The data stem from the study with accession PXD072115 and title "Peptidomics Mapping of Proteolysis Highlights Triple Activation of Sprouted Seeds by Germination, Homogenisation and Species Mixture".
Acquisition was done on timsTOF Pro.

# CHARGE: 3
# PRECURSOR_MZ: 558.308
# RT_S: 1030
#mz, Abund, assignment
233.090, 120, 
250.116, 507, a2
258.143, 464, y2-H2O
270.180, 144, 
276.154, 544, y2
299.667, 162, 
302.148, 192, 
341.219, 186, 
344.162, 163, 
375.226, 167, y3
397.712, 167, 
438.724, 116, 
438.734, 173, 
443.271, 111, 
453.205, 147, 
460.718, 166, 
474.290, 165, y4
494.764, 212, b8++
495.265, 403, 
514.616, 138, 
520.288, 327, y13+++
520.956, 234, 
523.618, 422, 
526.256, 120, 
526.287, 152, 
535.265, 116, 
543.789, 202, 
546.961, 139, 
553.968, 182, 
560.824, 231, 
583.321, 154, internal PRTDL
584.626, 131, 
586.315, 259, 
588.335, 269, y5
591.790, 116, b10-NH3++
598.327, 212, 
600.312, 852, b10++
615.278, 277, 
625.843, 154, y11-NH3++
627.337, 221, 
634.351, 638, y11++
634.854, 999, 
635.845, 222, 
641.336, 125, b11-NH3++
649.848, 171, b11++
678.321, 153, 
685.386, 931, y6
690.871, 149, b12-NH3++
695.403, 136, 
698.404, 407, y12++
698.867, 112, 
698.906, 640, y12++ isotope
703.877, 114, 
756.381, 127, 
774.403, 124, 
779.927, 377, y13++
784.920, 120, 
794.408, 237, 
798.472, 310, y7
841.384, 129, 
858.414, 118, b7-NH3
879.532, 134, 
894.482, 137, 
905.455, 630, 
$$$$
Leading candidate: NYKPRTDLPNVVEK
Estimated probability: 0.99
Runners-up: none in contention
Modified residues: none; Elemental formula: C74H121N21O23; Monoisotopic mass: 1671.8944 Da; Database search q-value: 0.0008; Residues the ladder does not order: P4-D7, E13-K14